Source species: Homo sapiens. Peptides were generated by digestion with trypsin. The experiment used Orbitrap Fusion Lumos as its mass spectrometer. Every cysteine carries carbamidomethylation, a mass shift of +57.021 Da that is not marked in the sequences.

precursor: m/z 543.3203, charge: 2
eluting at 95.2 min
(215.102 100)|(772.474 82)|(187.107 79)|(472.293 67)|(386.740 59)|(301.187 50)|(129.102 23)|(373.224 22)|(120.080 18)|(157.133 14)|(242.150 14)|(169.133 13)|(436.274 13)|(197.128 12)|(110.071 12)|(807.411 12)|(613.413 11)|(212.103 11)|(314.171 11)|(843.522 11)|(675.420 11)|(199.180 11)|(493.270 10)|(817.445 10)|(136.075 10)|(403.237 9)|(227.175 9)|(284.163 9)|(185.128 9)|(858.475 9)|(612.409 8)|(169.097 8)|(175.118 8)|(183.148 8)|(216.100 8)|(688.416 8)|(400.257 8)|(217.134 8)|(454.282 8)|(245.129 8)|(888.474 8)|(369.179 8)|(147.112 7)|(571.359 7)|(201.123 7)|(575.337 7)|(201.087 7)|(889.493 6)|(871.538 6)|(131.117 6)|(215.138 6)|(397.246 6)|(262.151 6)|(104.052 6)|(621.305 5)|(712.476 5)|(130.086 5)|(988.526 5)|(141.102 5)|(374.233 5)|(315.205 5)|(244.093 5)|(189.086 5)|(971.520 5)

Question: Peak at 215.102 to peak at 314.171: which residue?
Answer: Between the peaks lies a gap of 99.069, matching valine (V), for which the residue mass is 99.068.

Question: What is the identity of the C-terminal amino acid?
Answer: Lysine, i.e. K.

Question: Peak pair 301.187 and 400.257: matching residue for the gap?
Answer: Gap of 99.070 observed, consistent with residue mass 99.068 for valine (V).

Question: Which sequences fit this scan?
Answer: DVVPFKVPGK
ID confidence: 99%

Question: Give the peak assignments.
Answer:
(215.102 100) [b2+]|(772.474 82) [y7+]|(187.107 79) [a2+]|(472.293 67) [VPFK internal]|(386.740 59) [y7++]|(301.187 50) [y3+]|(129.102 23) [y1-H2O+]|(373.224 22) [PFK internal]|(120.080 18) [Imm-F]|(157.133 14) [?]|(242.150 14) [?]|(169.133 13) [VP-CO internal]|(436.274 13) [y8++]|(197.128 12) [VP internal]|(110.071 12) [?]|(807.411 12) [?]|(613.413 11) [?]|(212.103 11) [?]|(314.171 11) [b3+]|(843.522 11) [?]|(675.420 11) [y6+]|(199.180 11) [?]|(493.270 10) [?]|(817.445 10) [?]|(136.075 10) [?]|(403.237 9) [?]|(227.175 9) [?]|(284.163 9) [y3-NH3+]|(185.128 9) [?]|(858.475 9) [?]|(612.409 8) [?]|(169.097 8) [?]|(175.118 8) [?]|(183.148 8) [?]|(216.100 8) [?]|(688.416 8) [?]|(400.257 8) [y4+]|(217.134 8) [PF-CO internal]|(454.282 8) [?]|(245.129 8) [PF internal]|(888.474 8) [?]|(369.179 8) [?]|(147.112 7) [y1+]|(571.359 7) [?]|(201.123 7) [?]|(575.337 7) [?]|(201.087 7) [?]|(889.493 6) [?]|(871.538 6) [y8+]|(131.117 6) [?]|(215.138 6) [?]|(397.246 6) [?]|(262.151 6) [?]|(104.052 6) [?]|(621.305 5) [?]|(712.476 5) [?]|(130.086 5) [y1-NH3+]|(988.526 5) [?]|(141.102 5) [?]|(374.233 5) [?]|(315.205 5) [?]|(244.093 5) [?]|(189.086 5) [?]|(971.520 5) [?]